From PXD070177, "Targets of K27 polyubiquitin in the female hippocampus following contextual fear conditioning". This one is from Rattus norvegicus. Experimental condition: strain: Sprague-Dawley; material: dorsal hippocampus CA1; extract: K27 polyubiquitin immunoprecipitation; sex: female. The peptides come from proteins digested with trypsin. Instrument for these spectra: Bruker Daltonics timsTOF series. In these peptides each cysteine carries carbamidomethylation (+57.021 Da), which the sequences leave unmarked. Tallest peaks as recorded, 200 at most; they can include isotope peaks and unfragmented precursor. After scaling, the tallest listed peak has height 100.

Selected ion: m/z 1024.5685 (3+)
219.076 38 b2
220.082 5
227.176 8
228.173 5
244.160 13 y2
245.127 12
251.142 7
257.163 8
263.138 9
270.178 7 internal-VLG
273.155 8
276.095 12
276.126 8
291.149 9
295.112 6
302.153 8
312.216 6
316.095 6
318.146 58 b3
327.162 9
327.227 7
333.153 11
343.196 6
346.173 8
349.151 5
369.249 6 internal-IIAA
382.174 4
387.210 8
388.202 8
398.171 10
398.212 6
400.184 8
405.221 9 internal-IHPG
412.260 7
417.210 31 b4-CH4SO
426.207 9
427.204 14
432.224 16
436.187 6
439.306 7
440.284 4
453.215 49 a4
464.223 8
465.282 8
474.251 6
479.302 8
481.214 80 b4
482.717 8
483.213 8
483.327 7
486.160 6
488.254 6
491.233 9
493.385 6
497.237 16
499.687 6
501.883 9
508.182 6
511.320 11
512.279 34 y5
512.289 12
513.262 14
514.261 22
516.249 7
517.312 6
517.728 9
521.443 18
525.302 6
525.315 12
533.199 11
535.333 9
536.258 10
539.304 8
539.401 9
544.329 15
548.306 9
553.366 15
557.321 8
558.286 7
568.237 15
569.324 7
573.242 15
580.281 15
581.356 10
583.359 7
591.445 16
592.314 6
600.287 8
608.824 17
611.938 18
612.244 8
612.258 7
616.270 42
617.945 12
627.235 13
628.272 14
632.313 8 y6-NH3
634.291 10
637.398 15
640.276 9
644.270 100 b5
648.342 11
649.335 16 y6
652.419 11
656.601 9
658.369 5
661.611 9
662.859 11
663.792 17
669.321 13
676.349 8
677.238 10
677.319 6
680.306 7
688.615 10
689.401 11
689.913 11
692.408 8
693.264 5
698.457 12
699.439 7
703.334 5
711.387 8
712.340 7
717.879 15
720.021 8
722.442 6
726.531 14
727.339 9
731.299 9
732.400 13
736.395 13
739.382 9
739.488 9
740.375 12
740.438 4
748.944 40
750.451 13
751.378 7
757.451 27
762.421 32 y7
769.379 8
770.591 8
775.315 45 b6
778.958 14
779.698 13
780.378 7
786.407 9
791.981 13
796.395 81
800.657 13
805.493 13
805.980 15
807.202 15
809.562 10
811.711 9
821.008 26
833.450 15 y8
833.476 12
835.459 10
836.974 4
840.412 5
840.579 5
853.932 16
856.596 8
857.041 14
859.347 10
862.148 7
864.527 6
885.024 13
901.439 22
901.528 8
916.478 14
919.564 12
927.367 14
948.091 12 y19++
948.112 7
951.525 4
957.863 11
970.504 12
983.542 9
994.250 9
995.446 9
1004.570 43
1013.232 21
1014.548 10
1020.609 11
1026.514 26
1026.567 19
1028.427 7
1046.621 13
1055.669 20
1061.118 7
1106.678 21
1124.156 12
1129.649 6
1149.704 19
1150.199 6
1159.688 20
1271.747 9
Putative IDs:
1. AM[Oxidation]VYYMSTTIIAAVLGVILVLAIHPGNPK [0.90]
Monoisotopic mass: 3070.6963 Da
Precursor error: -4.1 ppm
Order not shown by the fragments: A1-M2, S7-I10, I11-L21, P25-N27, P28-K29